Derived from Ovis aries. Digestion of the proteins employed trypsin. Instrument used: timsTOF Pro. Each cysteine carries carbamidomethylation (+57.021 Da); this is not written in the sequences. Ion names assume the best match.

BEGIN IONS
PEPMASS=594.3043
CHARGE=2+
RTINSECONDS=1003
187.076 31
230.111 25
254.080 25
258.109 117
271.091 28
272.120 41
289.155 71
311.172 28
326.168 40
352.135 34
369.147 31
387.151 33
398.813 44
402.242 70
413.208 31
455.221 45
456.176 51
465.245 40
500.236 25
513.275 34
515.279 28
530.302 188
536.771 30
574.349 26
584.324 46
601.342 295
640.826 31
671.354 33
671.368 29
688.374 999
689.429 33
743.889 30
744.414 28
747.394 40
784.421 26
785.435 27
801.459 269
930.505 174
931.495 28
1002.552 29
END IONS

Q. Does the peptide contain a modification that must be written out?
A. No modification to report.

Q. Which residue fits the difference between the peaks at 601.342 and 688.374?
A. Observed 87.032, residue mass 87.032, matched to serine (S).

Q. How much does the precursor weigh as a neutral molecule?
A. (m/z − 1.00728) × 2 = 1186.594 Da.

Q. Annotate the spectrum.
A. [(530.30, "y4"), (601.34, "y5"), (688.37, "y6"), (801.46, "y7"), (930.51, "y8"), (258.11, "b3"), (387.15, "b4"), (500.24, "b5"), (513.28, "y4-NH3"), (671.35, "y6-NH3"), (230.11, "a3")]

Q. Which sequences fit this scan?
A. ADAELSAQLNR
Certainty: very high